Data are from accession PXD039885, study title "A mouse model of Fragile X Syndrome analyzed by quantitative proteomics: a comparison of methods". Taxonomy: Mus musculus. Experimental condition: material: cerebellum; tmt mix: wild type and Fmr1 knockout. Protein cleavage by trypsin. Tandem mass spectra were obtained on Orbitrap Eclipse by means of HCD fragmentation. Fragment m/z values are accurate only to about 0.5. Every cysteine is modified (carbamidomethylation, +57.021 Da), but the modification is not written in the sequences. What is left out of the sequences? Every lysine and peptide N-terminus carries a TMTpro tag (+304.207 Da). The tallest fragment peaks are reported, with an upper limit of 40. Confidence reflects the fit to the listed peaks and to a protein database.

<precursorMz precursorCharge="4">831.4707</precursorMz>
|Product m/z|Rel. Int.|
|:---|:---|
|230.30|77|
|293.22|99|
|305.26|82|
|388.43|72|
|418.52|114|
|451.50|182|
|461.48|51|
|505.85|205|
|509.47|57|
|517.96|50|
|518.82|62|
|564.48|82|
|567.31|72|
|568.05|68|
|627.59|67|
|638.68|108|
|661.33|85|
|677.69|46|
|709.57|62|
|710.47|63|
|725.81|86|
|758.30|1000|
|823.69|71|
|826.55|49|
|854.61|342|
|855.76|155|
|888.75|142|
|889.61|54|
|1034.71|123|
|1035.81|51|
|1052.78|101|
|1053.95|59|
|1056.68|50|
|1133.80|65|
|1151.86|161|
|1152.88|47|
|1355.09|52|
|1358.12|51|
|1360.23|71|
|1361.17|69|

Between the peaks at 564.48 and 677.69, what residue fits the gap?
The distance between the peaks is 113.21, which fits the residue mass of leucine or isoleucine (L/I), 113.08.

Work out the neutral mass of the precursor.
It is 3321.854 Da, since (m/z − 1.00728) × 4 gives that value.

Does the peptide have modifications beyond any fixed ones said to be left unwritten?
No modifications to list.

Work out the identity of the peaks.
451.50 [y(1) +K], 564.48 [y(2) +I], 677.69 [y(3) +I], 888.75 [y(5) +PN], 661.33 [y(6)^2 +K], 709.57 [y(7)^2 +P], 823.69 [y(9)^2 +MP], 627.59 [y(11)^3 +FS], 418.52 [b(1) +L], 638.68 [b(3) +GY], 725.81 [b(4) +S], 854.61 [b(5) +E], 1052.78 [b(7) +PT], 1151.86 [b(8) +V], 1034.71 [b(7)-H2O], 1133.80 [b(8)-H2O], 855.76 [b(5) M+1], 889.61 [y(5) M+1], 1035.81 [b(7)-H2O M+1], 1053.95 [b(7) M+1], 1152.88 [b(8) M+1]

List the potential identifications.
1) LGYSEPTVYEFSMPPKPNIIK (99%)

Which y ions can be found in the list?
y1, y2, y3, y5, y6, y7, y9 and y11.

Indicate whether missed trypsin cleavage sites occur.
No, none.